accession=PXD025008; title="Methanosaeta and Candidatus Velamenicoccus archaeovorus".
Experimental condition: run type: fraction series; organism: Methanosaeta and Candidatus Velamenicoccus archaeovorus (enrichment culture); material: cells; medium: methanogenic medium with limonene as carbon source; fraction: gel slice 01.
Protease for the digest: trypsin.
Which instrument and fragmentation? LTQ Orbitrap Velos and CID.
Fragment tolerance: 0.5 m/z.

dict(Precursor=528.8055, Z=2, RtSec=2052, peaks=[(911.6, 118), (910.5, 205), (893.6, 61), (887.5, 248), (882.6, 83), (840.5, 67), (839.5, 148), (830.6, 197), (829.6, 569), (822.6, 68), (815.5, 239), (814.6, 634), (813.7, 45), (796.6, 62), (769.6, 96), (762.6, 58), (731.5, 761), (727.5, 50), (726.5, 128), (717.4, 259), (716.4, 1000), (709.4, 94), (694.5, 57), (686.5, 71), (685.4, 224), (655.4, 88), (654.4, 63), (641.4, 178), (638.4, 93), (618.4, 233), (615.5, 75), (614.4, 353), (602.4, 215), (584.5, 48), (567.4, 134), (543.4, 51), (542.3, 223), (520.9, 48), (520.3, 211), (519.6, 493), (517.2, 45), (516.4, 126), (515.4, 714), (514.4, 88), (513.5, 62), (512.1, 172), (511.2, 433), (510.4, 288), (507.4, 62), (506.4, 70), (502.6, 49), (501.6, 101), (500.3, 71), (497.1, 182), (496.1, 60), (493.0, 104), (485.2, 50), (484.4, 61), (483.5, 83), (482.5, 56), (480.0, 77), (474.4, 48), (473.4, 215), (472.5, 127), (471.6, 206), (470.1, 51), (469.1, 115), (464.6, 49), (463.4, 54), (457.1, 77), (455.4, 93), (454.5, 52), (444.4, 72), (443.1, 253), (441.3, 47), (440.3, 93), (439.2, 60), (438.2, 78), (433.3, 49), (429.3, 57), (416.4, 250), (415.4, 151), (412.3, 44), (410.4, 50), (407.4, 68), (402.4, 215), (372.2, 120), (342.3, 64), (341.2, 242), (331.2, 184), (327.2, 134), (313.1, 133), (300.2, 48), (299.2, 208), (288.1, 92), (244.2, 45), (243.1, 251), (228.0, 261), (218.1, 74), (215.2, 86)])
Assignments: 218.1 y2 +AK, 331.2 y3 +L, 402.4 y4 +A, 473.4 y5 +A, 602.4 y6 +E, 716.4 y7 +N, 829.6 y8 +I, 415.4 y8 2+, 228.0 b3 +GGI, 341.2 b4 +I, 455.4 b5 +N, 655.4 b7 +EA, 726.5 b8 +A, 839.5 b9 +L, 910.5 b10 +A, 438.2 b5-NH3, 567.4 b6-NH3, 638.4 b7-NH3, 709.4 b8-NH3, 822.6 b9-NH3, 893.6 b10-NH3, 519.6 precursor-H2O 2+, 474.4 y5 isotope, 717.4 y7 isotope, 727.5 b8 isotope, 830.6 y8 isotope, 840.5 b9 isotope, 911.6 b10 isotope
Leading candidate: GGIINEAALAK
Conf.: high
Runners-up: none found
Molecular formula: C46H81N13O15; Calculated monoisotopic mass: 1055.5975 Da; Precursor error: -1.0 ppm; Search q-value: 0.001